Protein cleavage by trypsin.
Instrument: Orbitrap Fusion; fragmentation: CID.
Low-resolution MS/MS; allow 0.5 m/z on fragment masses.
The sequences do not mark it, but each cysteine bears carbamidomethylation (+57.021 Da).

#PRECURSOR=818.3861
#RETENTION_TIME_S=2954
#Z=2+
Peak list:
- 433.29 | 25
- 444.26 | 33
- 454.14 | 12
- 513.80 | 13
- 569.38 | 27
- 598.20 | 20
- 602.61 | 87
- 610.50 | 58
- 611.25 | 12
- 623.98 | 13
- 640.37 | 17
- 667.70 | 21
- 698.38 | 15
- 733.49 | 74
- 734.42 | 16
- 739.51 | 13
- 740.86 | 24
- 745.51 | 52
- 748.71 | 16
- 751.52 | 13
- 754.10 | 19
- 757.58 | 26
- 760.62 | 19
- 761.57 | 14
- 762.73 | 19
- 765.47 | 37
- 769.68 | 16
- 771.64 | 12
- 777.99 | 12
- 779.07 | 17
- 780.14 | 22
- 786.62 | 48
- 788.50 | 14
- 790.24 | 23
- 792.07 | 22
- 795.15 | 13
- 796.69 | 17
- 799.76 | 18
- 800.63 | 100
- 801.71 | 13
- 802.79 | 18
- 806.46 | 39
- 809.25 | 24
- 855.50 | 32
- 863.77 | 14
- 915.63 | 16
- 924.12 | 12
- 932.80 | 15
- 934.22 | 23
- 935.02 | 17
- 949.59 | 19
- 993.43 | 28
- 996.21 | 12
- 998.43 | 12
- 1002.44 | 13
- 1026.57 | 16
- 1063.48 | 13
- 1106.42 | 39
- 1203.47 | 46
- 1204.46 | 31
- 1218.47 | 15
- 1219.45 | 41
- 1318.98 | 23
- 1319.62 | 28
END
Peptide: AVMDPPSM[Oxidation]ESMPTVK
Confidence: about even, 45%
Could also be: AVM[Oxidation]DPPSMESMPTVK - less likely, 25%; AVMDPPSMESM[Oxidation]PTVK - less likely, 20%
Neutral mass: 1634.758 Da
Fragment annotation, taking the likeliest candidate: y(4) (444.26), y(11) 2+ (610.50), b(7) (698.38), y(13) 2+ (733.49), precursor-H2O 2+ (809.25), y(11) (1219.45)